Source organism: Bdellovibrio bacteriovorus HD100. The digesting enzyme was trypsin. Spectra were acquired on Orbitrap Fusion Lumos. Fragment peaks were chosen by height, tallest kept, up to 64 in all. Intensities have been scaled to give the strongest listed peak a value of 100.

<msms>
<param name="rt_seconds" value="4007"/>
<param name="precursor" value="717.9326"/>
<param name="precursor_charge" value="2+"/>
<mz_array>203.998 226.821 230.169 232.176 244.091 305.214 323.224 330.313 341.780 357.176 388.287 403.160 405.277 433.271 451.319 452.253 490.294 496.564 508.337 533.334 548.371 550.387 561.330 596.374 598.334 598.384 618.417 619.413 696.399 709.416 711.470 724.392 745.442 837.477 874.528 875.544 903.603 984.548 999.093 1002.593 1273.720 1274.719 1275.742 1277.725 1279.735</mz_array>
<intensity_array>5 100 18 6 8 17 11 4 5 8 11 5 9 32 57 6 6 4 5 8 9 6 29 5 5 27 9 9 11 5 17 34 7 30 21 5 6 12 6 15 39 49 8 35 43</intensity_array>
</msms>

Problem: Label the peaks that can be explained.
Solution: 451.319 y1 | 598.384 y2 | 711.470 y3 | 874.528 y4 | 1002.593 y6 | 433.271 b1 | 490.294 b2 | 561.330 b3 | 724.392 b4 | 837.477 b5 | 984.548 b6 | 405.277 a1 | 533.334 a3 | 696.399 a4 | 709.416 precursor-NH3 2+ | 305.214 tag ion

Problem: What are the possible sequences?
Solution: [TMTpro]-QGAYLFK[TMTpro] (high)

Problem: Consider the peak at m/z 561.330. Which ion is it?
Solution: m/z 561.330 is assigned as b3, that is, the first 3 residues (QGA), charge 1+.

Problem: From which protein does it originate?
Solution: Uncharacterized protein (Bd0895, Q6MPG0), residues 386 to 392.

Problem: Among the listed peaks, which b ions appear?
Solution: b1, b2, b3, b4, b5 and b6.